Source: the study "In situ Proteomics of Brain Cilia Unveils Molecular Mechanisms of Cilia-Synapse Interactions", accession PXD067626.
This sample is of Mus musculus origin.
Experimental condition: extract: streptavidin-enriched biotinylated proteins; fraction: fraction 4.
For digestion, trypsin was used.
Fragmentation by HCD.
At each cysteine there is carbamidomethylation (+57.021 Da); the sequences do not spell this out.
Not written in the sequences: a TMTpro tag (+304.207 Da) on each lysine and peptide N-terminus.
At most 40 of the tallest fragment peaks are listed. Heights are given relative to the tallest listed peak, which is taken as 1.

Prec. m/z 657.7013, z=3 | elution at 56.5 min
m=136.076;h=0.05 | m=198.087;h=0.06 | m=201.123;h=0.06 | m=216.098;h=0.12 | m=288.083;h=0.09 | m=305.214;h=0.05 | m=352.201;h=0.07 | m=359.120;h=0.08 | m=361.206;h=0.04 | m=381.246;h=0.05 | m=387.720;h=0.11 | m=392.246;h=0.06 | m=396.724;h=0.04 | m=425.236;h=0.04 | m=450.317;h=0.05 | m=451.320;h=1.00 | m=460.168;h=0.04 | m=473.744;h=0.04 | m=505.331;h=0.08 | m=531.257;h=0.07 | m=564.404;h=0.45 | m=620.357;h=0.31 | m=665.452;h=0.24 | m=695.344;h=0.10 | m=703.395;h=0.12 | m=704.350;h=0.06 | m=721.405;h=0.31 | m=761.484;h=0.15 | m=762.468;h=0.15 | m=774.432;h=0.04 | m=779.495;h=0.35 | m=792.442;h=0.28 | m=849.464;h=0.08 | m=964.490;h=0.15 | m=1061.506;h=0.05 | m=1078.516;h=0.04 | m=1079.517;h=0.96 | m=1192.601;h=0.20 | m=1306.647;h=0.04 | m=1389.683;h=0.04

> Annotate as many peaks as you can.
internal NT-H2O (198.087); internal NT (216.098); internal GDD (288.083); whole tag (305.214); internal AGDD (359.120); y4-H2O^2+ (381.246); b1 (392.246); y1 (451.320); b2 (505.331); y2 (564.404); b3 (620.357); y3 (665.452); b4-H2O (703.395); b4 (721.405); y4-H2O (761.484); y4-NH3 (762.468); b5-H2O (774.432); y4 (779.495); b5 (792.442); b6 (849.464); b7 (964.490); b8-H2O (1061.506); b8 (1079.517); b9 (1192.601); b10 (1306.647); b11-H2O (1389.683)

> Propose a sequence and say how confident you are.
#1 SLDTAGDDINTIK: 99%

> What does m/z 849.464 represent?
The peak at m/z 849.464 is the ion b6, which here means the first 6 residues (SLDTAG), charge 1+.